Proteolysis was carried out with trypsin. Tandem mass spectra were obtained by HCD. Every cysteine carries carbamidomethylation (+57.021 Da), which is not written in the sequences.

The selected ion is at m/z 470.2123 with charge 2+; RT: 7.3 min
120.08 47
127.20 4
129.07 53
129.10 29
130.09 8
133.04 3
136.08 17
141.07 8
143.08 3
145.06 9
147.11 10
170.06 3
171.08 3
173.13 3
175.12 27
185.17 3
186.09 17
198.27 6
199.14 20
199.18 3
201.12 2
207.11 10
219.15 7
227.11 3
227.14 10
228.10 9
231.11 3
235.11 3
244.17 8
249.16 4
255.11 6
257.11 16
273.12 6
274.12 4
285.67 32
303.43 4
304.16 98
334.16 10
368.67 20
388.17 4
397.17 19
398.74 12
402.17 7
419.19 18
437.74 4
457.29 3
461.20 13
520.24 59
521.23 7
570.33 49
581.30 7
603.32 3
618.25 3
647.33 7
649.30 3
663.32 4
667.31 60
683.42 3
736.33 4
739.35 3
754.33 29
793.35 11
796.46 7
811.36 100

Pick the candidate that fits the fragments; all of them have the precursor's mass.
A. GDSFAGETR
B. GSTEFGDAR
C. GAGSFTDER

The answer is C, GAGSFTDER. Match counts for b and y ions: 1 for A, 2 for B and 12 for C.

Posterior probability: 0.99
Fragment matches: 120.08 immonium F, 129.07 b(2), 145.06 int(GS), 175.12 y(1), 186.09 b(3), 207.11 int(SF-CO), 235.11 int(SF), 255.11 b(4)-H2O, 273.12 b(4), 304.16 y(2), 334.16 y(5)^2+, 368.67 y(6)-H2O^2+, 397.17 y(7)-H2O^2+, 419.19 y(3), 461.20 precursor-H2O^2+, 520.24 y(4), 521.23 b(6), 618.25 b(7)-H2O, 649.30 y(5)-H2O, 667.31 y(5), 736.33 y(6)-H2O, 754.33 y(6), 793.35 y(7)-H2O, 811.36 y(7)